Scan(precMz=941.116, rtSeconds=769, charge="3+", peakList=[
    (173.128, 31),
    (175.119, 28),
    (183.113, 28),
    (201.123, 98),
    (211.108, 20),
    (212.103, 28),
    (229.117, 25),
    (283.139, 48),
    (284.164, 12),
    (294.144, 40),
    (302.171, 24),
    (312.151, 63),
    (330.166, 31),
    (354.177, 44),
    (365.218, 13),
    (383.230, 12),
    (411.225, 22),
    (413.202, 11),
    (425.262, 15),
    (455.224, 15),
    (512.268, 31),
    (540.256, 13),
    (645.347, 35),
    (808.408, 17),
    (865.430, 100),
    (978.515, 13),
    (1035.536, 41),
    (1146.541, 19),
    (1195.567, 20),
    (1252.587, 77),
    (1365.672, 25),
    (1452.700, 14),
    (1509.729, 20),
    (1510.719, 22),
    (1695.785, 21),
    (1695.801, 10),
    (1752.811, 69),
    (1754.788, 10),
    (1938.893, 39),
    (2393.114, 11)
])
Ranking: {"EVTVTPNAAWGGEGSLGC[Carbamidomethyl]GIGYGYLHR": "very high, 99%"}
Modifications: carbamidomethylation on C18
Chemical formula: C124H185N35O39S
Monoisotopic mass: 2820.3290 Da
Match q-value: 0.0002
Peak assignments: 175.119 [y1 +R] | 425.262 [y3 +LH] | 645.347 [y5 +GY] | 808.408 [y6 +Y] | 865.430 [y7 +G] | 978.515 [y8 +I] | 1035.536 [y9 +G] | 1195.567 [y10 +C[Carbamidomethyl]] | 1252.587 [y11 +G] | 1365.672 [y12 +L] | 1452.700 [y13 +S] | 1509.729 [y14 +G] | 1695.785 [y16 +GE] | 1752.811 [y17 +G] | 1938.893 [y18 +W] | 1146.541 [y22 2+] | 2393.114 [y23 +T] | 229.117 [b2 +EV] | 330.166 [b3 +T] | 211.108 [b2-H2O] | 411.225 [b4-H2O] | 512.268 [b5-H2O] | 201.123 [a2] | 302.171 [a3] | 212.103 [int(PN)] | 283.139 [int(PNA)] | 354.177 [int(PNAA)] | 540.256 [int(PNAAW)]

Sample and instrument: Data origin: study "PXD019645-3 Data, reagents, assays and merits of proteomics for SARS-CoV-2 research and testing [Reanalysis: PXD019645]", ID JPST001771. Protease: trypsin. The instrument used was Orbitrap Fusion Lumos.